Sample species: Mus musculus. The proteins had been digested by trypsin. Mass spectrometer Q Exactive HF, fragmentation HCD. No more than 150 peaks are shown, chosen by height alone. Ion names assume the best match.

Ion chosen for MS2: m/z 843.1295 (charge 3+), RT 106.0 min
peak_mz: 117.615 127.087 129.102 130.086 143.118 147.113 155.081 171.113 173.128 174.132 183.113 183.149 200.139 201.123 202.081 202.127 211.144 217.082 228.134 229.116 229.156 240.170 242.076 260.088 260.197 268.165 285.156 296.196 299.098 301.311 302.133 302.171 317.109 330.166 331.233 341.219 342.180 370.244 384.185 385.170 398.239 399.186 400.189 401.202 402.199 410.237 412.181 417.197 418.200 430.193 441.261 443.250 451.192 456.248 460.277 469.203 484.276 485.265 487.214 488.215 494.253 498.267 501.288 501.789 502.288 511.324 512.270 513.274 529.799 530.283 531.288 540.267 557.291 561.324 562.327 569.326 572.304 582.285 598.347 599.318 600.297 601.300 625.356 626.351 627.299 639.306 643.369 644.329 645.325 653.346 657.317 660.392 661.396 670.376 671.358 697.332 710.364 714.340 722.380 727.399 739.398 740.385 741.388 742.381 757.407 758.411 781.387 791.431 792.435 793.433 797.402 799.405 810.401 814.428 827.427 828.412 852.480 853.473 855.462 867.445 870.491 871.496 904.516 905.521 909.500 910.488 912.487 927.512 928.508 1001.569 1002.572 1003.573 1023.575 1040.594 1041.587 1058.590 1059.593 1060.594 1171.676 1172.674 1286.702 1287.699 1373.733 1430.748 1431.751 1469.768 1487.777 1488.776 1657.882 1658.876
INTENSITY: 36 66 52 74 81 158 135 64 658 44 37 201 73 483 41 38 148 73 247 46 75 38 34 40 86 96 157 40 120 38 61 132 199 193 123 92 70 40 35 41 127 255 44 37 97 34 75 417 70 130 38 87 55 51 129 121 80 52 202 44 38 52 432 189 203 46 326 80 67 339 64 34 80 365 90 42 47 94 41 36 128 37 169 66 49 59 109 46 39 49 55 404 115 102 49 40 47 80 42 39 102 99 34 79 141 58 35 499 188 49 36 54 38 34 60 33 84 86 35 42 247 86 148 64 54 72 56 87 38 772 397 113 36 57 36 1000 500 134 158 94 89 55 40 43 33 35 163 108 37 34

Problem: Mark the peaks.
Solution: 147.113 (y1 +K); 260.197 (y2 +L); 331.233 (y3 +A); 460.277 (y4 +E); 561.324 (y5 +T); 660.392 (y6 +V); 791.431 (y7 +M); 904.516 (y8 +L); 1001.569 (y9 +P); 501.288 (y9^2); 1058.590 (y10 +G); 529.799 (y10^2); 1171.676 (y11 +L); 1286.702 (y12 +D); 1373.733 (y13 +S); 1430.748 (y14 +G); 1487.777 (y15 +G); 1657.882 (y17 +GI); 201.123 (b2 +SI); 302.171 (b3 +T); 417.197 (b4 +D); 530.283 (b5 +I); 643.369 (b6 +I); 757.407 (b7 +N); 870.491 (b8 +I); 927.512 (b9 +G); 1040.594 (b10 +I); 129.102 (y1-18); 130.086 (y1-17); 443.250 (y4-17); 183.113 (b2-18); 399.186 (b4-18); 512.270 (b5-18); 625.356 (b6-18); 739.398 (b7-18); 740.385 (b7-17); 852.480 (b8-18); 853.473 (b8-17); 909.500 (b9-18); 910.488 (b9-17); 1023.575 (b10-17); 173.128 (a2); 502.288 (a5); 127.087 (internal GP-28); 143.118 (internal IG-28); 155.081 (internal GP); 171.113 (internal IG); 183.149 (internal PL-28); 200.139 (internal IN-28); 202.081 (internal GGS); 211.144 (internal PL); 217.082 (internal TD); 228.134 (internal IN); 229.116 (internal DI); 242.076 (internal GSD-18); 260.088 (internal GSD); 268.165 (internal LGP); 285.156 (internal NIG); 302.133 (internal TEA); 317.109 (internal GGSD); 330.166 (internal ITD); 341.219 (internal IIN); 398.239 (internal INIG); 401.202 (internal VTEA); 456.248 (internal DIIN); 174.132 (a2 iso1); 202.127 (b2 iso1); 400.189 (b4-18 iso1); 418.200 (b4 iso1); 501.789 (y9^2 iso1); 513.274 (b5-18 iso1); 531.288 (b5 iso1); 562.327 (y5 iso1); 661.396 (y6 iso1); 741.388 (b7-17 iso1); 758.411 (b7 iso1); 792.435 (y7 iso1); 793.433 (y7 iso2); 871.496 (b8 iso1); 905.521 (y8 iso1); 928.508 (b9 iso1); 1002.572 (y9 iso1); 1003.573 (y9 iso2); 1059.593 (y10 iso1); 1060.594 (y10 iso2); 1172.674 (y11 iso1); 1287.699 (y12 iso1); 1431.751 (y14 iso1); 1488.776 (y15 iso1); 1658.876 (y17 iso1)

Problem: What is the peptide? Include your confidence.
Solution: SITDIINIGIGGSDLGPLMVTEALK [99%]

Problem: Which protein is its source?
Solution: Glucose-6-phosphate isomerase (Gpi, P06745), residues 148 to 172 (other genes whose proteins hold it: 1).